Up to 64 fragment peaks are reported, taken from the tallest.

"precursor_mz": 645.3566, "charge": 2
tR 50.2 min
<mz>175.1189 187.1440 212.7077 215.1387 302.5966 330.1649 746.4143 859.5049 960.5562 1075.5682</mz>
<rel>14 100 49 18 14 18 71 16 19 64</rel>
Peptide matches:
1) TLDTLGSLEGKR (probable)
Formula: C54H96N16O20
Monoisotopic mass: 1288.6987 Da
Error: -0.0 ppm
Explained intensity: 84%
Observed mass: 1288.699 Da
Stretches of unproven order: T1-L2, G6-K11
Fragment ions:
175.1189	y1
187.1440	a2
215.1387	b2
330.1649	b3
746.4143	y7
859.5049	y8
960.5562	y9
1075.5682	y10

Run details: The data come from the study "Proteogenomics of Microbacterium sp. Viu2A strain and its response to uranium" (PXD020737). Organism(s): Microbacterium sp. Conditions of this sample: strain: Viu2A. For digestion, trypsin was used. Instrument used: Q Exactive HF.